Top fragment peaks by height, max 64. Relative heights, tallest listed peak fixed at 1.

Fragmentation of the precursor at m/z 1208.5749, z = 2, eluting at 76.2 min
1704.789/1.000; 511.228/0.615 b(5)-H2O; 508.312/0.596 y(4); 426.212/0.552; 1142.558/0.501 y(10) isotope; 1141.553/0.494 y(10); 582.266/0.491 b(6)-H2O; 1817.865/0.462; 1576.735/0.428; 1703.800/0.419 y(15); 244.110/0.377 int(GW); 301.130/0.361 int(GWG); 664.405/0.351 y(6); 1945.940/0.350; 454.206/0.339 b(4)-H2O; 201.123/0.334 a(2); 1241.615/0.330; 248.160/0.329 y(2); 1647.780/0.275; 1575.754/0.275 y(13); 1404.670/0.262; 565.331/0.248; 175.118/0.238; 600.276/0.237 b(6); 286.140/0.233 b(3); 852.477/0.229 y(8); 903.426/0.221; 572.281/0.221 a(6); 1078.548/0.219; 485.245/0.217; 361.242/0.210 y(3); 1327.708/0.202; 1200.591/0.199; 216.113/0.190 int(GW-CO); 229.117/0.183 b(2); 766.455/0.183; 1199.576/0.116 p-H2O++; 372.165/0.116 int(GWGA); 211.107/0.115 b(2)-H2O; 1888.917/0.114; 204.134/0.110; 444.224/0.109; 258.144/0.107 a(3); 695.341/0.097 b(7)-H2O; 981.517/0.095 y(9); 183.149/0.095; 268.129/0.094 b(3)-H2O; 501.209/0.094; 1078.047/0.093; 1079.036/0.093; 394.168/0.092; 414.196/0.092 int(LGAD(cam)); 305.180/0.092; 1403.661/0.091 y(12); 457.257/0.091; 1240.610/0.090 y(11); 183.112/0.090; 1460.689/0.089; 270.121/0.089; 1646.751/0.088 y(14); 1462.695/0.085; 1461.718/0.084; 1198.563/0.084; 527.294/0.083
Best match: EVGWGALGAD(cam)YVC(cam)ESTGVFLTK [70%]

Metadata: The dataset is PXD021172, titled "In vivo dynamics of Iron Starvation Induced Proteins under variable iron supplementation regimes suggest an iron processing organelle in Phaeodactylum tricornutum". Organism(s): Phaeodactylum tricornutum. Recorded for this sample: material: cells. Peptides were produced with trypsin as the protease. Spectrometer: Q Exactive Plus.